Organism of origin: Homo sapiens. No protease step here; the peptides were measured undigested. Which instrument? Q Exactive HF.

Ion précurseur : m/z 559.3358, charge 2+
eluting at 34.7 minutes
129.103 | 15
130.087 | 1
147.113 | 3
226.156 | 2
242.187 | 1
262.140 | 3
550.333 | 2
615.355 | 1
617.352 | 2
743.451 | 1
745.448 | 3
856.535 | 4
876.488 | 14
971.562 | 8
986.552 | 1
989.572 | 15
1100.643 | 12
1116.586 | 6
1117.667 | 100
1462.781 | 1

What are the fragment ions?
147.113 y1 | 262.140 y2 | 617.352 y5 | 745.448 y6 | 876.488 y7 | 989.572 y8 | 242.187 b2 | 743.451 b6 | 856.535 b7 | 971.562 b8 | 129.103 y1-H2O | 130.087 y1-NH3 | 550.333 parent-H2O++ | 1117.667 parent

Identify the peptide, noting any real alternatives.
KLMKEILDK (confidence 99%)

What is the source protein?
Heat shock protein HSP 90-beta (HSP90AB1, P08238), residues 565 to 573; number of other genes with the same peptide: 1.

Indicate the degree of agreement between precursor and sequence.
Theoretical m/z = 559.3361, thus error = -0.6 ppm.

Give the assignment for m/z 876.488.
For m/z 876.488, the assignment is y7: the last 7 residues (MKEILDK), charge 1+.

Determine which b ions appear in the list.
b2, b6, b7 and b8.